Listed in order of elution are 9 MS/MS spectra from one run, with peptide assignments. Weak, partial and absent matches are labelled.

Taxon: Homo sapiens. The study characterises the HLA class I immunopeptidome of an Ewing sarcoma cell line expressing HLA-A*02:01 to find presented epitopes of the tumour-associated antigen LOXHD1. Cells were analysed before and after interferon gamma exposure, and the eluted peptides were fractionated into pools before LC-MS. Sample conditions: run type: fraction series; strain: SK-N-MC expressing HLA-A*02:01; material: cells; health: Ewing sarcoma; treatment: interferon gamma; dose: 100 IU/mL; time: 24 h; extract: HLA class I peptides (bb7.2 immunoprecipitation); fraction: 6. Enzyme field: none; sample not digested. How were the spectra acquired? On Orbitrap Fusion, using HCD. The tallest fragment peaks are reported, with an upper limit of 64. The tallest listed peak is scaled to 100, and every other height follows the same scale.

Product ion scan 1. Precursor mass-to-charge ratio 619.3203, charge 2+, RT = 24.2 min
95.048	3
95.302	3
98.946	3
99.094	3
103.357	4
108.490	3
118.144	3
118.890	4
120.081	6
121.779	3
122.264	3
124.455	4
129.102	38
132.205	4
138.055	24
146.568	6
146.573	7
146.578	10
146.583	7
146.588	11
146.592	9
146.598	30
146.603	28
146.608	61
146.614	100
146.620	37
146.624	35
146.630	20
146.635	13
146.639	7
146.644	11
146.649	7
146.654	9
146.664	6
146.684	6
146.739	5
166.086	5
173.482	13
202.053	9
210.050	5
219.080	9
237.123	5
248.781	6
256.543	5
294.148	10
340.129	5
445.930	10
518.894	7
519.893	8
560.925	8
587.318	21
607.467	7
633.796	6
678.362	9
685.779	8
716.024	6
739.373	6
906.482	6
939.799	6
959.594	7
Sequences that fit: no confident match

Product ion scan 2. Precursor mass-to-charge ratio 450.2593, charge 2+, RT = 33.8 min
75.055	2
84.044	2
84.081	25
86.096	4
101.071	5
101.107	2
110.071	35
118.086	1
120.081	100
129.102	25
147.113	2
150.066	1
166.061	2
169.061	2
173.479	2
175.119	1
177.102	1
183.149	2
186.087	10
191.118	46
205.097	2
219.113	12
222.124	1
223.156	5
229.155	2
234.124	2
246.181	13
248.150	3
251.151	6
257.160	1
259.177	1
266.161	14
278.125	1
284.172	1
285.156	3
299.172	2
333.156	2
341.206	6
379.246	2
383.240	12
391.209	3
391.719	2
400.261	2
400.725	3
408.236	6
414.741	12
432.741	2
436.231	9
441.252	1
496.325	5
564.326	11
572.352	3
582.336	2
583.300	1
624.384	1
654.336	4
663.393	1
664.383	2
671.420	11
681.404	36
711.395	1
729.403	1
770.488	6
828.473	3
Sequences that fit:
1. AFGQLHKV, 98%
Backbone bonds with an ion: 7 of 7; Protein match: Interleukin enhancer-binding factor 3 (ILF3, Q12906); Protein positions: 326-333
Matched peaks:
84.044	Imm-Q-17
84.081	Imm-K-17
86.096	Imm-L/I
101.071	Imm-Q
101.107	Imm-K
110.071	Imm-H
118.086	y1
120.081	Imm-F
177.102	int(FG-28)
186.087	int(GQ)
191.118	a2
205.097	int(FG)
219.113	b2
223.156	int(LH-28)
229.155	y2-17
246.181	y2
251.151	int(LH)
266.161	int(HK)
299.172	int(GQL)
333.156	int(FGQ)
341.206	y6^2+
379.246	int(LHK)
383.240	y3
391.719	b7^2+
414.741	y7^2+
436.231	int(GQLH)
441.252	precursor-18^2+
496.325	y4
624.384	y5
654.336	b6
664.383	y6-17
681.404	y6
828.473	y7

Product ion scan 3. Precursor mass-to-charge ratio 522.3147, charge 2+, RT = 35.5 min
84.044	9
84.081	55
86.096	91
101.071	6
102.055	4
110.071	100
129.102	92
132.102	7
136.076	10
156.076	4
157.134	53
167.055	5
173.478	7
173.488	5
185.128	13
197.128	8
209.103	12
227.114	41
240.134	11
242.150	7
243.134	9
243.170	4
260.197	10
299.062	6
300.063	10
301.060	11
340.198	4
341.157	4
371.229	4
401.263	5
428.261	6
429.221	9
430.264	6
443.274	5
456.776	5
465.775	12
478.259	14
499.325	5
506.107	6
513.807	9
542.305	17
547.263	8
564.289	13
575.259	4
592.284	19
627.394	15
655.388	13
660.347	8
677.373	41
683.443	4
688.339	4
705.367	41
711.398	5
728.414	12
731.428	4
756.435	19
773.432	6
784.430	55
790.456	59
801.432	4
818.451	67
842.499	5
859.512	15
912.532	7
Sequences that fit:
1. ALSRNIEKL, 95%
Backbone bonds with an ion: 6 of 8; Protein match: Coiled-coil domain-containing protein 102A (CCDC102A, Q96A19); Protein positions: 275-283
Matched peaks:
84.044	Imm-E-18
84.081	Imm-K-17
86.096	Imm-L/I
102.055	Imm-E
132.102	y1
157.134	a2
185.128	b2
243.170	y2-17
260.197	y2
371.229	y3-18
428.261	b4
542.305	b5
627.394	a6
655.388	b6
756.435	a7
784.430	b7
912.532	b8

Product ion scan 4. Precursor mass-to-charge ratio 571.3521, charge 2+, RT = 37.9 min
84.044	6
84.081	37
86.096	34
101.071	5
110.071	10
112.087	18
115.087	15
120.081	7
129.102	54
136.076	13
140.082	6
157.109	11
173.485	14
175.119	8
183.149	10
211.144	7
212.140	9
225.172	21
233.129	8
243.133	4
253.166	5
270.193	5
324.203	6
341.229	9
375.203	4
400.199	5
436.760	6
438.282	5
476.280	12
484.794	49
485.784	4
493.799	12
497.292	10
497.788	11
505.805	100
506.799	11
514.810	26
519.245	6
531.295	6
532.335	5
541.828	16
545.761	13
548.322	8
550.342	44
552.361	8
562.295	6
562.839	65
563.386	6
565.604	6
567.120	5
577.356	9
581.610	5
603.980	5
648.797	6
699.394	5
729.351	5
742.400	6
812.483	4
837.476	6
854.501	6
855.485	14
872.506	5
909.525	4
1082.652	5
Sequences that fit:
1. RIAPRPYRL, 99%
Backbone bonds with an ion: 6 of 8; Protein match: Protein SON (SON, P18583); Protein positions: 978-986
Matched peaks:
86.096	Imm-L/I
112.087	Imm-R-17
136.076	Imm-Y
253.166	b2-17
270.193	b2
324.203	b3-17
341.229	b3
436.760	y7^2+
438.282	b4
484.794	y8-17^2+
497.292	b8-17^2+
505.805	b8^2+
531.295	y4-17
548.322	y4
562.839	precursor-17^2+
577.356	b5-17
837.476	b7-17
854.501	b7
855.485	y7-17
872.506	y7

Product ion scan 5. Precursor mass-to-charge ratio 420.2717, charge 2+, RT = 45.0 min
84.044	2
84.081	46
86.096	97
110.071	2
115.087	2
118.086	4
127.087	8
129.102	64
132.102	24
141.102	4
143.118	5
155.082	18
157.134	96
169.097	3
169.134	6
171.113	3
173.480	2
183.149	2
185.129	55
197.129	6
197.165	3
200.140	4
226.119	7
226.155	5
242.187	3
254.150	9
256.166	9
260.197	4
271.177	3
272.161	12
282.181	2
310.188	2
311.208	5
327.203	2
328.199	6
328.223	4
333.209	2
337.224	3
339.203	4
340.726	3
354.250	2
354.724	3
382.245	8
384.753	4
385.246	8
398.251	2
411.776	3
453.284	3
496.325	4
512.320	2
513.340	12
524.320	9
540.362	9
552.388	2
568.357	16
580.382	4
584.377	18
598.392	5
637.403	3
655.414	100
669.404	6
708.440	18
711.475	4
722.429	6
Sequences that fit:
1. ALAAKGPVL, 99%
Backbone bonds with an ion: 7 of 8; Protein match: DNA-dependent protein kinase catalytic subunit (PRKDC, P78527); Protein positions: 467-475
Matched peaks:
84.081	Imm-K-17
86.096	Imm-L/I
127.087	int(GP-28)
132.102	y1
155.082	int(GP)
157.134	a2
169.134	int(PV-28)
185.129	b2
197.129	int(PV)
200.140	int(AK)
254.150	int(GPV)
256.166	b3
271.177	int(AAK)
327.203	b4
328.199	int(AAKG)
328.223	y3
354.724	b8^2+
382.245	int(KGPV)
384.753	y8^2+
385.246	y4
512.320	b6
513.340	y5
584.377	y6
655.414	y7
708.440	b8

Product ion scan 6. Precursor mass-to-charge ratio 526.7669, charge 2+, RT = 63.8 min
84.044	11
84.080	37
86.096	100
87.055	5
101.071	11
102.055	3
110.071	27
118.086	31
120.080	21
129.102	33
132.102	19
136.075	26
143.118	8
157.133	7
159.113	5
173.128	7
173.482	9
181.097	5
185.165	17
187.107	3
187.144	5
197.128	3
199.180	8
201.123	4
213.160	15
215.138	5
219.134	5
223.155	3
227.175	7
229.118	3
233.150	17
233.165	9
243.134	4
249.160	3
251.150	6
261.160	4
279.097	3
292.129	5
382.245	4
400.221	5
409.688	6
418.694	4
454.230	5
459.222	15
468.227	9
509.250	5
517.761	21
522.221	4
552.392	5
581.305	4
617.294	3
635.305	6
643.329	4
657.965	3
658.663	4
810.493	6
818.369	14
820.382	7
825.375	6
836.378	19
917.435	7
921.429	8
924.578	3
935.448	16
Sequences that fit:
1. VLYDGSNSVV, 90%
Backbone bonds with an ion: 4 of 9; Protein match: Low-density lipoprotein receptor-related protein 1B (LRP1B, Q9NZR2); Protein positions: 4098-4107
Matched peaks:
86.096	Imm-L/I
87.055	Imm-N
118.086	y1
136.075	Imm-Y
159.113	int(SV-28)
185.165	a2
187.107	int(SV)
213.160	b2
279.097	int(YD)
400.221	y4-18
517.761	precursor-18^2+
617.294	b6-18
635.305	b6
818.369	b8-18
836.378	b8
917.435	b9-18
935.448	b9

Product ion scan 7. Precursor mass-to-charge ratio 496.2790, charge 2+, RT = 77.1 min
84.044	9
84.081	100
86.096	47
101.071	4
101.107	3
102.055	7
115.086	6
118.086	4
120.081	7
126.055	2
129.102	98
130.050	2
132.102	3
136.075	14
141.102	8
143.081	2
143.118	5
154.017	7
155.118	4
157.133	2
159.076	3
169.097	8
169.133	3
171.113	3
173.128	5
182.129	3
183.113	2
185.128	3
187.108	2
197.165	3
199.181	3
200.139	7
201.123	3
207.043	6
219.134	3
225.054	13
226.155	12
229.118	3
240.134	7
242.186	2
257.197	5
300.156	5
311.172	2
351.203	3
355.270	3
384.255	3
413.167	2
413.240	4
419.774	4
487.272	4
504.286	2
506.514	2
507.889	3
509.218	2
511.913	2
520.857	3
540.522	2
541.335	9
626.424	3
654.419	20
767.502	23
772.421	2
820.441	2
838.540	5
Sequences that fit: no confident match

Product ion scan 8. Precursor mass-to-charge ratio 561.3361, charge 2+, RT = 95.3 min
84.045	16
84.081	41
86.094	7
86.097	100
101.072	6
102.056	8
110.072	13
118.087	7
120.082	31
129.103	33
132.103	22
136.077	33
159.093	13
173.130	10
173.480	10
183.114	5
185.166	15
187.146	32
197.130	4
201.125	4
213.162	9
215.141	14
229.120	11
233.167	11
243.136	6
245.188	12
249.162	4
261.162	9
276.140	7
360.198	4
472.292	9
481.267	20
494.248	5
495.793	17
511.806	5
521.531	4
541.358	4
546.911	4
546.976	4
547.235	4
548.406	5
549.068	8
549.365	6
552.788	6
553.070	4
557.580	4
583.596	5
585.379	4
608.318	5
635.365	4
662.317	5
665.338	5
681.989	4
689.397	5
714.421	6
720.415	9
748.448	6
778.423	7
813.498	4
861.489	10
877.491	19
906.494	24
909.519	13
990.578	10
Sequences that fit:
1. VLM[Oxidation]KFLELL, 99%
Backbone bonds with an ion: 7 of 8; Protein match: AP-2 complex subunit beta (AP2B1, P63010); Protein positions: 262-270
Matched peaks:
84.045	Imm-E-18
84.081	Imm-K-17
86.097	Imm-L/I
102.056	Imm-E
120.082	Imm-F
132.103	y1
185.166	a2
213.162	b2
245.188	y2
360.198	b3
495.793	b8^2+
511.806	y8^2+
635.365	b5
748.448	b6
813.498	b7-64
877.491	b7
909.519	y7
990.578	b8

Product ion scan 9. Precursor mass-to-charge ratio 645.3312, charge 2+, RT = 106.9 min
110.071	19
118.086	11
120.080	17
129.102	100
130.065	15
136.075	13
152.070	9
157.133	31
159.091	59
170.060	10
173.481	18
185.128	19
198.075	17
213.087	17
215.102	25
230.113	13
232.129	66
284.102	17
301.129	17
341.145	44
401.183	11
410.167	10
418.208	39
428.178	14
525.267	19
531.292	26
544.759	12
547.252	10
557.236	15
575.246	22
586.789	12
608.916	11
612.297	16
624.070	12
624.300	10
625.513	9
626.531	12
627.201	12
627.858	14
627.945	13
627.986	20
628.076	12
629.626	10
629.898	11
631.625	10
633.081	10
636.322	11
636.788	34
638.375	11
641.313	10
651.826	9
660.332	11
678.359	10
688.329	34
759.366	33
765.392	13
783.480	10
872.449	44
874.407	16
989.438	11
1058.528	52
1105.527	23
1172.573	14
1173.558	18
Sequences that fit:
1. ALPDQSFLWNV, 99%
Backbone bonds with an ion: 7 of 10; Protein match: Programmed cell death protein 6 (PDCD6, O75340); Protein positions: 21-31
Matched peaks:
118.086	y1
120.080	Imm-F
157.133	a2
159.091	Imm-W
185.128	b2
213.087	int(PD)
215.102	y2-17
232.129	y2
301.129	int(WN)
341.145	int(PDQ)
401.183	y3-17
418.208	y3
428.178	int(PDQS)
525.267	b5
531.292	y4
575.246	int(PDQSF)
612.297	b6
636.322	precursor-18^2+
678.359	y5
688.329	int(PDQSFL)
759.366	b7
765.392	y6
872.449	b8
1058.528	b9
1105.527	y9
1172.573	b10